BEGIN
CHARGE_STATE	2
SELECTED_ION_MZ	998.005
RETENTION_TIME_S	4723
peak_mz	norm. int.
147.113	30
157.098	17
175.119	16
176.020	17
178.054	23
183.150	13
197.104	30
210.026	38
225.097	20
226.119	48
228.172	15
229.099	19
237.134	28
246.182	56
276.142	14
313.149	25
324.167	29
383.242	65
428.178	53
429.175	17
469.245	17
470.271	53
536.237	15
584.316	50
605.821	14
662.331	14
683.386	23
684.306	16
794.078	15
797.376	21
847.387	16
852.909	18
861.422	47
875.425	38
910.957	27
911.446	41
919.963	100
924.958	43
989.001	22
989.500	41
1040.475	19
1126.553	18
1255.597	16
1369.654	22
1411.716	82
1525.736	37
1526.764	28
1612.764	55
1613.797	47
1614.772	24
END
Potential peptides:
* GVPQSDGERLSWVNSHVK, 99%
Calculated monoisotopic mass: 1993.9970 Da
Explained intensity: 73%
Bonds covered: 10 of 17
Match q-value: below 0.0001
Order taken from the database: G1-V2, P3-Q4, D6-S11
Peak labels: 147.113 y1, 246.182 y2, 383.242 y3, 470.271 y4, 584.316 y5, 683.386 y6, 1526.764 y13, 1613.797 y14, 919.963 y16(2+), 157.098 b2, 469.245 b5, 1126.553 b11, 1411.716 b13, 1525.736 b14, 1612.764 b15, 875.425 b16(2+), 924.958 b17(2+), 228.172 y2-H2O, 910.957 y16-H2O(2+), 911.446 y16-NH3(2+), 989.001 p-H2O(2+), 989.500 p-NH3(2+), 197.104 internal SH-CO, 225.097 internal SH, 226.119 internal PQ, 237.134 internal HV, 313.149 internal PQS, 324.167 internal SHV, 428.178 internal PQSD

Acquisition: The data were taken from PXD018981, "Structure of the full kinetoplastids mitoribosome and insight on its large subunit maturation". The study covers Leishmania tarentolae and Trypanosoma cruzi cruzi. Peptides were produced with trypsin as the protease. Spectra from Q Exactive, fragmentation method HCD.